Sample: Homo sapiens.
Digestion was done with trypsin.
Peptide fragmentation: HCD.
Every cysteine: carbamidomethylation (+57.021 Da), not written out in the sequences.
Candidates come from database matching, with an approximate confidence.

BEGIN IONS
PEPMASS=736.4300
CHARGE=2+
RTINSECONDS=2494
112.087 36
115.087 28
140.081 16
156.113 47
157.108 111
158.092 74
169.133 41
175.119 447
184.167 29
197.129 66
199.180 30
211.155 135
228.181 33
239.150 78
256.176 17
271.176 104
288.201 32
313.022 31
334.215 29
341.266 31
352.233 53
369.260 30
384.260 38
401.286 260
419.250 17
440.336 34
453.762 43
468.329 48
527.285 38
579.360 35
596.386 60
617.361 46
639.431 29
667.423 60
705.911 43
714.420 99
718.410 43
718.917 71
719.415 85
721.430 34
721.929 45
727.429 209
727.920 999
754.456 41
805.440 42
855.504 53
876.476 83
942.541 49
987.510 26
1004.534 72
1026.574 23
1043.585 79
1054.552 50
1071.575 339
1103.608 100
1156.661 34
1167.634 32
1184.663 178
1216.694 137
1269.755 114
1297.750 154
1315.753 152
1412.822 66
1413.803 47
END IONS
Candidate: RVIVQASTSELLR 99%
Mods: none
Chemical formula: C63H114N20O20
Precursor mass error: -4.3 ppm
Matched intensity: 83%
Organism: Homo sapiens
Measured neutral mass: 1470.845 Da
Order taken from the database: none
Peak labels: {"precursor-NH3²⁺": 727.92, "y(1)": 175.12, "b(10)": 1071.58, "y(3)": 401.29, "precursor-H2O²⁺": 727.43, "b(11)": 1184.66, "b(12)": 1297.75, "y(12)": 1315.75, "y(11)": 1216.69, "a(12)": 1269.76, "y(1)-H2O": 157.11, "y(2)-NH3": 271.18, "y(10)": 1103.61, "y(8)": 876.48, "a(10)": 1043.59, "b(2)-NH3": 239.15, "y(1)-NH3": 158.09, "y(9)": 1004.53, "b(6)": 667.42, "b(5)": 596.39, "b(8)": 855.50, "b(3)-NH3": 352.23, "b(10)-NH3": 1054.55, "b(9)": 942.54, "b(4)": 468.33, "y(5)": 617.36, "y(6)": 718.41, "y(7)": 805.44, "b(7)": 754.46, "b(10)-H2O²⁺": 527.29, "y(3)-NH3": 384.26, "Imm-R-NH3": 112.09, "b(5)-NH3": 579.36, "a(4)": 440.34, "a(11)": 1156.66, "a(2)": 228.18, "y(2)": 288.20, "b(11)-NH3": 1167.63, "a(3)": 341.27, "b(3)": 369.26, "a(6)": 639.43, "b(6)²⁺": 334.22, "y(9)-NH3": 987.51, "b(8)-H2O²⁺": 419.25, "b(2)": 256.18}